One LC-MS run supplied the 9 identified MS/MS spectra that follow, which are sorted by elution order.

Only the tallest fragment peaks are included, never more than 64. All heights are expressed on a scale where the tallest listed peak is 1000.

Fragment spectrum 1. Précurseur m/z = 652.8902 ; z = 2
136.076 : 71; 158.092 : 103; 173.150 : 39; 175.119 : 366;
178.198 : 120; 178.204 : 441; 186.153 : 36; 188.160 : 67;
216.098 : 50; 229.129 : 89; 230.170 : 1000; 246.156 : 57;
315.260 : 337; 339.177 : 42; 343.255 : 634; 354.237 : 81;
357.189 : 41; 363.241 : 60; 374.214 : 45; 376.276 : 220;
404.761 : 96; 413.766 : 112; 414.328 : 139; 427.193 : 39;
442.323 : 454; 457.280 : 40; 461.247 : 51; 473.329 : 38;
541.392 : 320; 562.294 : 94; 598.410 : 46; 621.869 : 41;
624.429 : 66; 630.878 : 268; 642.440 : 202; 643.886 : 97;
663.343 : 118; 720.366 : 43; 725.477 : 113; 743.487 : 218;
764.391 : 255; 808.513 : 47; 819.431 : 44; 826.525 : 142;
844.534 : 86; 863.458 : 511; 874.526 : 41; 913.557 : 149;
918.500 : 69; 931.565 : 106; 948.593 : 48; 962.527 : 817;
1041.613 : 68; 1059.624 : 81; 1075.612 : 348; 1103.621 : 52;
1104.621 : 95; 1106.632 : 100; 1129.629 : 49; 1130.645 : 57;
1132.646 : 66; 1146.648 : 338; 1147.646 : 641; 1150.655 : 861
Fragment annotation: y1 +R (175.119); y2 +A (246.156); y3 +Q (374.214); y4 +S (461.247); y5 +T (562.294); y6 +T (663.343); y7 +T (764.391); y8 +V (863.458); y9 +V (962.527); b1 +(tmt)-L (343.255); b2 +V (442.323); b3 +V (541.392); b4 +T (642.440); b5 +T (743.487); b6 +T (844.534); b7 +S (931.565); b8 +Q (1059.624); y1-17 (158.092); y2-17 (229.129); y3-17 (357.189); b4-18 (624.429); b5-18 (725.477); b6-18 (826.525); b7-18 (913.557); b8-18 (1041.613); a1 (315.260); a2 (414.328); precursor-18^2+ (643.886); int. SQ (216.098); whole tag (230.170)
Sequence: (tmt)-LVVTTTSQAR - high, 99%
Protein's organism: Mus musculus | Measured neutral mass: 1303.766 Da

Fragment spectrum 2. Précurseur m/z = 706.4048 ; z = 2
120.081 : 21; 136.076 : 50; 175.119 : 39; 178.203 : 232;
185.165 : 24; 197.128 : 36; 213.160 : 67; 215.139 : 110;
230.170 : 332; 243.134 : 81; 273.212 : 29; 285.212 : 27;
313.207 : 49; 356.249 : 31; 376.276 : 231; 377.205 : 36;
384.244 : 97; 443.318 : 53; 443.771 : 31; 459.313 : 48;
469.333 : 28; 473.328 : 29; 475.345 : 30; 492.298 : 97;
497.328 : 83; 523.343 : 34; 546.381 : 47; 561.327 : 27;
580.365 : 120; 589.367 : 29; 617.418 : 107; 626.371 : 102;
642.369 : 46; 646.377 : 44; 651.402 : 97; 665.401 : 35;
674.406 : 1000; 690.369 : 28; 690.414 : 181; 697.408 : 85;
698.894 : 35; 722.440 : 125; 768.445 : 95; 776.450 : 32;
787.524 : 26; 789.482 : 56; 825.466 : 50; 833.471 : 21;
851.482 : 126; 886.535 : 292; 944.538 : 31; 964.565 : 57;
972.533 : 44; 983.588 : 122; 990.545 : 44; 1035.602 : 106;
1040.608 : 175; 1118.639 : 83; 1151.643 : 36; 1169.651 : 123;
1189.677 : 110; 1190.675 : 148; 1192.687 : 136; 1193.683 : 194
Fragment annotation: y1 +K(tmt) (376.276); y2 +F (523.343); y3 +G (580.365); y4 +A (651.402); y5 +A (722.440); y6 +E (851.482); y7 +I (964.565); y8 +A (1035.602); b1 +(tmt)-M(ox) (377.205); b3 +AI (561.327); b4 +E (690.369); y6-18 (833.471); b2-64 (384.244); b3-64 (497.328); b4-64 (626.371); b5-64 (697.408); b6-64 (768.445); b7-64 (825.466); b8-64 (972.533); precursor-64^2+ (674.406); F immonium (120.081); whole tag (230.170)
Sequence: (tmt)-M(ox)AIEAAGFK(tmt) - high, 99%
Protein's organism: Mus musculus | Measured neutral mass: 1410.795 Da

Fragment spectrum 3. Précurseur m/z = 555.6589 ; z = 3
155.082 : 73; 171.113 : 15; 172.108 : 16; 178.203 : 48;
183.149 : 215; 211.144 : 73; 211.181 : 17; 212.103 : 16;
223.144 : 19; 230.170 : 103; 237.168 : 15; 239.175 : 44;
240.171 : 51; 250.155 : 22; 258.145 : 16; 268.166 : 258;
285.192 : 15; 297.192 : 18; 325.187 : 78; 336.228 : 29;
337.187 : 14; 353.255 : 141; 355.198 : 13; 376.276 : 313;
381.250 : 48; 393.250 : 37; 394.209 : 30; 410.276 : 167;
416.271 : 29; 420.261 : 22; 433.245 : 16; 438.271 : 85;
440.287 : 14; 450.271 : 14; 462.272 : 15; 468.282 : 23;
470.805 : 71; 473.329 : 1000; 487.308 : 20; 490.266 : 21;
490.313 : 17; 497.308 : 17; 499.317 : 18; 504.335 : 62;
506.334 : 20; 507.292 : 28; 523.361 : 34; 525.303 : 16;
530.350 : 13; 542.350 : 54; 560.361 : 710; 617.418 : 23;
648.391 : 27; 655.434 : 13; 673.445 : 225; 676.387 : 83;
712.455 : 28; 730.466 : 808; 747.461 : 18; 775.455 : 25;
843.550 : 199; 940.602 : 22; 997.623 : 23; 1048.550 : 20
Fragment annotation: y1 +K(tmt) (376.276); y2 +Q (504.335); y3 +I (617.418); b2 +(tmt)-VS (416.271); b4 +PY (676.387); b5 +V (775.455); b8 +SGE (1048.550); y2-17 (487.308); a4 (648.391); a5 (747.461); whole tag (230.170)
Sequence: (tmt)-VSPYVSGEIQK(tmt) - fairly high, 90%
Protein's organism: Mus musculus | Measured neutral mass: 1663.955 Da

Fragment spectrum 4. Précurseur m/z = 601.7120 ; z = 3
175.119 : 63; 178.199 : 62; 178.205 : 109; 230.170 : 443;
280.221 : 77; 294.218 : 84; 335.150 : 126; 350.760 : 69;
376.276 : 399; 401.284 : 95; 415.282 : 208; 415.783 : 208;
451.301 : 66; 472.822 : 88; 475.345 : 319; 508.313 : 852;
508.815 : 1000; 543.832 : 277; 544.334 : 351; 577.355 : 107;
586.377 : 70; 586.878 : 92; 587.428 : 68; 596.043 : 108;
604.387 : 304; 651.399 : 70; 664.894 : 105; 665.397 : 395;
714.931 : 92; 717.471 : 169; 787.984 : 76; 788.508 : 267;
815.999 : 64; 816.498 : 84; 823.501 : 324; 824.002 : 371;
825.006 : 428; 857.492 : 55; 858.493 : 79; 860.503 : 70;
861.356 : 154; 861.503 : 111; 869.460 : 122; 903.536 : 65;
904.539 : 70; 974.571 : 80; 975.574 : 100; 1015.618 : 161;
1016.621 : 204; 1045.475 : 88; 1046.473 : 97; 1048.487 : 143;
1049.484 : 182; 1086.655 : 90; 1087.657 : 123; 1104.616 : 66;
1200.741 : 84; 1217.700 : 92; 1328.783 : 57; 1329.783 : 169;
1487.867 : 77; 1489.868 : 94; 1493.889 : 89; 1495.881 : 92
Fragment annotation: y1 +K(tmt) (376.276); y2 +V (475.345); y3 +E (604.387); y4 +L (717.471); y5 +A (788.508); y6 +D (903.536); y7 +A (974.571); b1 +(tmt)-K(tmt) (587.428); b1^2+ (294.218); b2^2+ +L (350.760); b3^2+ +E (415.282); b5 +AD (1015.618); b5^2+ (508.313); b6 +A (1086.655); b6^2+ (543.832); b8 +LE (1328.783); b8^2+ (664.894); y3-18 (586.377); whole tag (230.170); b3^2+ 13C (415.783); b5^2+ 13C (508.815); b6^2+ 13C (544.334); y6 13C (904.539); b5 13C (1016.621)
Sequence: (tmt)-K(tmt)LEADALEVK(tmt) - high, 99%
Protein's organism: Mus musculus | Measured neutral mass: 1802.114 Da

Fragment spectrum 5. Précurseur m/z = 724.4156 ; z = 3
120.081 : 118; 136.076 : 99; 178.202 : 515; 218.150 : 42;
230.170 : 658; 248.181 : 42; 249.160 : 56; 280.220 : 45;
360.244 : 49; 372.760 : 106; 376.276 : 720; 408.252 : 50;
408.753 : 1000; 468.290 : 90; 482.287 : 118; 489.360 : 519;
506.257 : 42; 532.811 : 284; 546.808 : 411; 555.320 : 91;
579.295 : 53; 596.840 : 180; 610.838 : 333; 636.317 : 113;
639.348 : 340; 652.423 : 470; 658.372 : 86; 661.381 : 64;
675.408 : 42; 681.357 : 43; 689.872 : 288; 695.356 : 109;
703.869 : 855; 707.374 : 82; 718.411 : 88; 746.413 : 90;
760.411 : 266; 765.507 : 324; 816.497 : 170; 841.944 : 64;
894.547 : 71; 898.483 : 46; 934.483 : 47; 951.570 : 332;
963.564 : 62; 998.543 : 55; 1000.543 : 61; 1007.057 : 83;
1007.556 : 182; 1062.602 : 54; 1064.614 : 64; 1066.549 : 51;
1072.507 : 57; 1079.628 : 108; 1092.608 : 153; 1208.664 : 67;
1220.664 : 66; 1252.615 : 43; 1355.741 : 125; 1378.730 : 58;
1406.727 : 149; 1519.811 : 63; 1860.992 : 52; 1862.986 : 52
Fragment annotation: y1 +K(tmt) (376.276); y2 +L (489.360); y3 +Y (652.423); y4 +L (765.507); y5 +E (894.547); y6 +G (951.570); y7 +Q (1079.628); y8 +E (1208.664); y9 +F (1355.741); b3 +(tmt)-K(tmt)ND (816.497); b3^2+ (408.753); b4 +F (963.564); b4^2+ (482.287); b5 +E (1092.608); b5^2+ (546.808); b6 +Q (1220.664); b6^2+ (610.838); b7^2+ +G (639.348); b8 +E (1406.727); b8^2+ (703.869); b9 +L (1519.811); b9^2+ (760.411); b10^2+ +Y (841.944); b11^2+ +L (898.483); y7-17 (1062.602); b8-17^2+ (695.356); a5 (1064.614); a8 (1378.730); precursor-18^3+ (718.411); F immonium (120.081); Y immonium (136.076); whole tag (230.170)
Sequence: (tmt)-K(tmt)NDFEQGELYLK(tmt) - high, 99%
Protein's organism: Mus musculus | Measured neutral mass: 2170.225 Da

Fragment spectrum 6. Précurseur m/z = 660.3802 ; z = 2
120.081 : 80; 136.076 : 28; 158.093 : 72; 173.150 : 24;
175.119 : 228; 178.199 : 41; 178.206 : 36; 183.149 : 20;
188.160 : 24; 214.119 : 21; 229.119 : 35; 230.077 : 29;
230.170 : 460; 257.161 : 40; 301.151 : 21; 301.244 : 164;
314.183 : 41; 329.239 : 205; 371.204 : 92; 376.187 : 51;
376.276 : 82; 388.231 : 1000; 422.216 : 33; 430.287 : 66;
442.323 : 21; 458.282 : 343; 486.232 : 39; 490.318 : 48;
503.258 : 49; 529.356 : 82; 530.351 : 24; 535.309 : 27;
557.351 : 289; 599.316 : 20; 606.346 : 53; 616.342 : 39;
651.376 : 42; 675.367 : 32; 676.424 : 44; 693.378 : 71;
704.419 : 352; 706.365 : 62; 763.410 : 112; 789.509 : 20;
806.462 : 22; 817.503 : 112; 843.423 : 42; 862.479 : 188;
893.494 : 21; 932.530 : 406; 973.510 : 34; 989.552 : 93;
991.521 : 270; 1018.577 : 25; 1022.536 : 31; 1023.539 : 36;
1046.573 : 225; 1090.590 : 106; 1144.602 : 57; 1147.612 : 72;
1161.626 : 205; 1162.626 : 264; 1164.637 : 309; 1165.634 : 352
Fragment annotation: y1 +R (175.119); y4 +GGV (388.231); y5 +D (503.258); y6 +L (616.342); y7 +F (763.410); y8 +V (862.479); y9 +E (991.521); b1 +(tmt)-V (329.239); b2 +E (458.282); b3 +V (557.351); b4 +F (704.419); b5 +L (817.503); b6 +D (932.530); b7 +G (989.552); b8 +G (1046.573); y1-17 (158.093); y2-17 (257.161); y3-17 (314.183); y4-17 (371.204); y5-17 (486.232); y6-17 (599.316); y9-18 (973.510); a1 (301.244); a2 (430.287); a3 (529.356); a4 (676.424); a5 (789.509); a8 (1018.577); precursor-18^2+ (651.376); int. GGV (214.119); int. EV (229.119); int. DGG (230.077); int. EVF (376.187); F immonium (120.081); whole tag (230.170)
Sequence: (tmt)-VEVFLDGGVR - high, 99%
Protein's organism: Mus musculus | Measured neutral mass: 1318.746 Da

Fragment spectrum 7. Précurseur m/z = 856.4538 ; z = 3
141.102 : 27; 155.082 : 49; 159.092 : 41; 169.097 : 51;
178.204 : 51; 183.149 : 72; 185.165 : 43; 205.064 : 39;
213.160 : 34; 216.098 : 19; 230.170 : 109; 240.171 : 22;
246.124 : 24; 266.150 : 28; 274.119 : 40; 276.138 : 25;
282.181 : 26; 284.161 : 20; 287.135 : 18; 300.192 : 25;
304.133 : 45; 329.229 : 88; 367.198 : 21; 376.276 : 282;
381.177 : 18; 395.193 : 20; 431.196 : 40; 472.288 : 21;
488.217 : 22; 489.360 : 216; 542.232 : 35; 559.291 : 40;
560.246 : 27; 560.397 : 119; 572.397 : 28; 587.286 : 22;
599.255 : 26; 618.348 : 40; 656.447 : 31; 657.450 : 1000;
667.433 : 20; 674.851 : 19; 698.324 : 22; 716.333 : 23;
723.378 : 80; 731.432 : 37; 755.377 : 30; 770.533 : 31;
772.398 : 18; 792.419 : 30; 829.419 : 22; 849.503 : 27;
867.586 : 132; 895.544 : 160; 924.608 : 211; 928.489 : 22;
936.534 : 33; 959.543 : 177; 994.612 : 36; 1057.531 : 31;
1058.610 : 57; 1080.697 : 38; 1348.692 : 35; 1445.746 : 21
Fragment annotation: y1 +K(tmt) (376.276); y2 +I (489.360); y12^2+ (755.377); b3 +(tmt)-IM(ox)Q (618.348); b4 +L (731.432); b6 +LD (959.543); b7 +V (1058.610); y3-64 (572.397); y6-64 (849.503); y7-64 (936.534); y11-64 (1348.692); y12-64 (1445.746); y12-64^2+ (723.378); b4-64 (667.433); b6-64 (895.544); b7-64 (994.612); int. PPGE (381.177); whole tag (230.170)
Sequence: (tmt)-IM(ox)QLLDVPPGEESGGYM(ox)IK(tmt) - fairly high, 90%
Protein's organism: Mus musculus | Measured neutral mass: 2566.340 Da

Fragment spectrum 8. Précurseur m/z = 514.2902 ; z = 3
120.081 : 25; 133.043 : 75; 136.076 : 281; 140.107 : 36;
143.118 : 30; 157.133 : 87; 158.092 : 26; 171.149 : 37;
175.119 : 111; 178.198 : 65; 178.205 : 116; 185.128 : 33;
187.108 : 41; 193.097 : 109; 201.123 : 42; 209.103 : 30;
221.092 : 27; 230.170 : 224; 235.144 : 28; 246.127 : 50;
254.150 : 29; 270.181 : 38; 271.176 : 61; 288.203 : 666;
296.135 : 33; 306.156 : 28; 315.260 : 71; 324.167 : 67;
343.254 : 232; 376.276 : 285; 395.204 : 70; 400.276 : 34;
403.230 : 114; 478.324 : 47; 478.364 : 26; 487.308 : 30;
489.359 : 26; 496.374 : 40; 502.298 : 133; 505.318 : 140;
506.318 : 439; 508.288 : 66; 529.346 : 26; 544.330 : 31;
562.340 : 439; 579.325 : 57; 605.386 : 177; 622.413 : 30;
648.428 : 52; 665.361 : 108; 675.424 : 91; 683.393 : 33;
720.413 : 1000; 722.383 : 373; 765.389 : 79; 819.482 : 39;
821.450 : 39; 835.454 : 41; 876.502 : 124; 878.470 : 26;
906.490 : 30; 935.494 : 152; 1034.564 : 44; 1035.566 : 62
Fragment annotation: y1 +R (175.119); y2 +L (288.203); y3 +D (403.230); y4 +V (502.298); y5 +Y (665.361); y6 +G (722.383); y7 +V (821.450); b1 +(tmt)-L (343.254); b2 +Y (506.318); b3 +V (605.386); b4 +D (720.413); b5 +V (819.482); b6 +G (876.502); y1-17 (158.092); y2-17 (271.176); a1 (315.260); a2 (478.324); precursor-18^3+ (508.288); int. GY-28 (193.097); int. GY (221.092); Y immonium (136.076); whole tag (230.170)
Sequence: (tmt)-LYVDVGYVDLR - high, 99%
Protein's organism: Mus musculus | Measured neutral mass: 1539.849 Da

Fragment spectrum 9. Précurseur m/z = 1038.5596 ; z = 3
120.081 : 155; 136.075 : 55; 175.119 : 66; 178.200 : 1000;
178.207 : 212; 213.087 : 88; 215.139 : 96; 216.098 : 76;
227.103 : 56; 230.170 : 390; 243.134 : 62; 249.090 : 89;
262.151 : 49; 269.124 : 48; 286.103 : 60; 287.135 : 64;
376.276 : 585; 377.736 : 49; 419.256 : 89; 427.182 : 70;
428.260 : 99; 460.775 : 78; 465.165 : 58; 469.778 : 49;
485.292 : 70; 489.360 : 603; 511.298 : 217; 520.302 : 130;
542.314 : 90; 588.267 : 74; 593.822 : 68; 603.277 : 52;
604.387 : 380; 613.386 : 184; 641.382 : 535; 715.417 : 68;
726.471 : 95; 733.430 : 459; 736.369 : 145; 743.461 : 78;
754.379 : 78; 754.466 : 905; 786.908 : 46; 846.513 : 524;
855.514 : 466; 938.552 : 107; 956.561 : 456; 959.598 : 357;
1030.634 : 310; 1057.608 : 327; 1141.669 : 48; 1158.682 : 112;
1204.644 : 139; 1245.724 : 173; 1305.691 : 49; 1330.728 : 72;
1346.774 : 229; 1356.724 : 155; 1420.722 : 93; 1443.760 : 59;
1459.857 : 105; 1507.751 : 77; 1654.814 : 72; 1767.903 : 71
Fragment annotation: y1 +K(tmt) (376.276); y2 +L (489.360); y3 +D (604.387); y4 +E (733.430); y5 +L (846.513); y6 +L (959.598); y7 +A (1030.634); y9 +SQ (1245.724); y10 +T (1346.774); y11 +L (1459.857); b3 +(tmt)-GPT (485.292); b4 +G (542.314); b5 +V (641.382); b6 +I (754.466); b7 +T (855.514); b8 +T (956.561); b9 +T (1057.608); b10 +M(ox) (1204.644); b11 +T (1305.691); b12 +D (1420.722); b13 +S (1507.751); b14 +F (1654.814); b15 +L (1767.903); y4-18 (715.417); y8-17 (1141.669); y23-18^2+ (1356.724); b8-18 (938.552); b13-64 (1443.760); a5 (613.386); a6 (726.471); int. IT (215.139); int. SQ (216.098); int. LE (243.134); int. TM(ox) (249.090); int. SQA-18 (269.124); int. SQA (287.135); int. TM(ox)TD (465.165); F immonium (120.081); whole tag (230.170)
Sequence: (tmt)-GPTGVITTTM(ox)TDSFLTSQALLEDLK(tmt) - high, 99%
Protein's organism: Mus musculus | Measured neutral mass: 3112.657 Da

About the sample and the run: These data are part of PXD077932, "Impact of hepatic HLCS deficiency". This sample is of Mus musculus origin. Digest: trypsin. Fragmentation by HCD; spectra measured on Orbitrap Fusion Lumos.